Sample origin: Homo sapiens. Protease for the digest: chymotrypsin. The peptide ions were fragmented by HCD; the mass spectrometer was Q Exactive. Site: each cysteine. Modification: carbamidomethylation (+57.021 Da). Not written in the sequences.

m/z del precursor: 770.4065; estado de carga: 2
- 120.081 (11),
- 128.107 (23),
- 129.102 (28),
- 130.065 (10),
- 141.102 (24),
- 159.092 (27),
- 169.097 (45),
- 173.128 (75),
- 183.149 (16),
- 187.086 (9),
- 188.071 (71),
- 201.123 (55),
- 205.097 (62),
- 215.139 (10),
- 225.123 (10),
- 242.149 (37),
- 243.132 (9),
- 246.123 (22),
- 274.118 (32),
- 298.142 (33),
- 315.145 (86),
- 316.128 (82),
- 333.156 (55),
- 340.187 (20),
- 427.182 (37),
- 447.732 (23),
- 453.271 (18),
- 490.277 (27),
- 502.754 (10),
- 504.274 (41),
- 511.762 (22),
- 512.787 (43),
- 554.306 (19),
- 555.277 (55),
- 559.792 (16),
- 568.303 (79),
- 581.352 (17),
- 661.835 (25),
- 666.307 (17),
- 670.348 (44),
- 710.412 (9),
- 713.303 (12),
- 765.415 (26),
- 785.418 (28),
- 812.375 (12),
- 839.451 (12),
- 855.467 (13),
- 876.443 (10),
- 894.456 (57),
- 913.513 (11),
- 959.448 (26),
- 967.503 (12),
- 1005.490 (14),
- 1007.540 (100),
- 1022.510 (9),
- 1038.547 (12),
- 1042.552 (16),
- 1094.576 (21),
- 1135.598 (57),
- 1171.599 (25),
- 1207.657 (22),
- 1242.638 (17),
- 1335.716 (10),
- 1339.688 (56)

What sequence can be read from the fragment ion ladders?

Converting the precursor at m/z 770.4065 (2+) to neutral mass gives 1538.798 Da.

y ladder from the C-terminus, baseline water + proton = 19.018:
y1 205.097: +186.079 = W
y2 333.156: +128.059 = Q
y 785.418: +452.262 = an open gap
y 913.513: +128.095 = K
y 1042.552: +129.039 = E
y 1171.599: +129.047 = E
y 1242.638: +71.039 = A
y 1339.688: +97.050 = P
From: last y ion; to: whole peptide (MH+); difference: 200.12 = a gap consistent with L/I + S, or T + V

b ladder, starting at 1.007 for a proton, read from the N-terminus:
b2 201.123: +200.116 = a gap consistent with L/I + S, or T + V
b 1094.576: +893.453 = an open gap
b 1207.657: +113.081 = L/I
b 1335.716: +128.059 = Q
MH+ minus water minus the last b ion: 186.08 = W

The complement of y 785.418 lies 339.18 from b 1094.576: an open gap

Reading, N- to C-terminus: <200.116>PAEEK<339.18>LQW (unresolved stretches are given as masses). Each L may be isoleucine.

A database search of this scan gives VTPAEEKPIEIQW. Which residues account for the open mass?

VT weighs 200.116, for the gap of 200.116.
PIE weighs 339.179, for the gap of 339.18.
Total: 1538.798 Da calculated, 1538.798 Da from the precursor.

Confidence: 0.99
Peaks accounted for: y1+ 205.097, y2+ 333.156, y6+ 785.418, y7+ 913.513, y8+ 1042.552, y9+ 1171.599, y10+ 1242.638, y11+ 1339.688, y11++ 670.348, b2+ 201.123, b10+ 1094.576, b11+ 1207.657, b12+ 1335.716, y1-H2O+ 187.086, y2-H2O+ 315.145, y2-NH3+ 316.128, y11-NH3++ 661.835, a2+ 173.128, internal PAE 298.142, internal PIE 340.187, internal PAEE 427.182, internal PIEI 453.271, internal PAEEK 555.277, imm. W 159.092